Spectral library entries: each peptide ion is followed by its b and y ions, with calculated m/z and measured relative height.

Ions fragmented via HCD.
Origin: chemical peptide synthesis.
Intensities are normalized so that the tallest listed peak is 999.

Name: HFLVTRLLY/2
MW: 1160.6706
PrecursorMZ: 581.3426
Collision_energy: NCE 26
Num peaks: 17
182.081 40 y1
285.135 659 b2
295.165 10 y2
377.722 30 b6++
398.219 110 b3
434.264 70 b7++
490.806 360 b8++
497.287 60 b4
512.813 20 y8++
598.335 10 b5
665.398 110 y5
754.436 20 b6
764.466 260 y6
867.520 20 b7
877.551 999 y7
980.604 30 b8
1024.619 529 y8

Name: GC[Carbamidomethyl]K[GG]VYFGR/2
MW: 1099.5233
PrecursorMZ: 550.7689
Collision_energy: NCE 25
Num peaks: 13
175.119 90 y1
218.059 140 b2
232.140 280 y2
379.209 360 y3
442.243 450 y6++
460.197 360 b3
522.258 430 y7++
542.272 999 y4
559.266 370 b4
641.341 719 y5
722.329 190 b5
869.397 140 b6
883.478 440 y6

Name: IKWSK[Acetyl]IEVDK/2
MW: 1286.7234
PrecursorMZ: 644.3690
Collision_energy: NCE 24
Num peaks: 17
147.113 60 y1
242.186 320 b2
262.140 80 y2
361.208 50 y3
428.266 90 b3
490.251 60 y4
523.779 70 y8++
587.827 370 y9++
603.335 60 y5
685.403 30 b5
773.440 50 y6
798.487 50 b6
860.472 220 y7
927.530 50 b7
1026.598 50 b8
1046.552 999 y8
1141.625 70 b9

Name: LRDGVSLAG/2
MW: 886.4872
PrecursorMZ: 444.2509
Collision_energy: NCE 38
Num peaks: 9
147.076 549 y2
260.160 20 y3
270.192 50 b2
314.674 40 b6++
385.219 40 b3
442.241 70 b4
541.309 150 b5
628.341 999 b6
741.425 410 b7

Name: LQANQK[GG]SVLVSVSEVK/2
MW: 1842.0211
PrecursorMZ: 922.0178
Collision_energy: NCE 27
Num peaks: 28
147.113 100 y1
242.150 380 b2
246.181 260 y2
313.187 140 b3
375.224 60 y3
427.230 70 b4
462.256 390 y4
555.289 110 b5
561.324 100 y5
641.859 70 b11++
648.356 959 y6
708.906 160 y12++
747.425 380 y7
765.928 230 y13++
797.426 250 b6
801.446 539 y14++
860.509 549 y8
865.476 360 y15++
959.577 270 y9
983.527 120 b8
1046.609 999 y10
1096.611 150 b9
1195.679 220 b10
1288.747 519 y11
1381.780 90 b12
1416.806 160 y12
1530.849 130 y13
1601.886 180 y14

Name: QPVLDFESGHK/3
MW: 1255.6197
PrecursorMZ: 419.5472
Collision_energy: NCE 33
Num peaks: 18
147.113 158 y1
214.616 118 y4++
226.119 13 b2
279.138 13 y5++
284.172 263 y2
325.187 26 b3
341.193 223 y3
352.672 171 y6++
410.185 79 y7++
428.225 999 y4
466.727 105 y8++
516.261 13 y9++
553.298 26 b5
557.268 513 y5
700.366 13 b6
704.336 368 y6
819.363 500 y7
932.447 118 y8

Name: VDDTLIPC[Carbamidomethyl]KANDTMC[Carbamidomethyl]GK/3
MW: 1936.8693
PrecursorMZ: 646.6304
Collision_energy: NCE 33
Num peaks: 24
147.113 100 y1
204.134 70 y2
215.103 150 b2
330.130 90 b3
364.165 110 y3
413.165 70 y7++
431.177 70 b4
495.205 20 y4
512.731 50 y9++
544.261 70 b5
592.746 150 y10++
596.253 140 y5
614.306 10 b11++
641.273 999 y11++
697.815 190 y12++
711.280 20 y6
804.881 20 y14++
825.323 110 y7
862.394 20 y15++
896.360 180 y8
919.908 40 y16++
1024.455 140 y9
1184.486 60 y10
1281.538 330 y11

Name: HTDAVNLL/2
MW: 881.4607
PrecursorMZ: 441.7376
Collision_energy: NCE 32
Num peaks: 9
132.102 549 y1
239.114 490 b2
245.186 140 y2
354.141 400 b3
425.178 909 b4
524.246 729 b5
529.334 20 y5
638.289 999 b6
751.373 160 b7

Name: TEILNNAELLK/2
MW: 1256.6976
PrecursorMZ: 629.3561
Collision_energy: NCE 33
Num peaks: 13
147.113 100 y1
231.098 999 b2
260.197 80 y2
344.182 190 b3
373.281 110 y3
457.266 20 b4
502.324 80 y4
573.361 70 y5
687.404 120 y6
801.446 450 y7
914.531 500 y8
1027.615 290 y9
1156.657 20 y10

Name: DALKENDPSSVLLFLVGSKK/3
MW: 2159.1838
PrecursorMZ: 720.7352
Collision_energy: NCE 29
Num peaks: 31
147.113 363 y1
187.071 182 b2
275.208 91 y2
300.155 182 b3
362.240 136 y3
389.745 91 y7++
419.261 454 y4
442.211 136 b8++
446.287 182 y8++
485.727 45 b9++
502.829 227 y9++
518.330 363 y5
529.243 91 b10++
557.293 91 b5
578.778 136 b11++
631.414 409 y6
635.320 227 b12++
671.336 91 b6
687.921 409 y13++
691.862 182 b13++
745.435 91 y14++
765.396 91 b14++
778.482 999 y7
786.363 500 b7
802.456 272 y15++
866.978 318 y16++
891.566 636 y8
931.025 272 y17++
987.567 91 y18++
1004.650 409 y9
1057.480 227 b10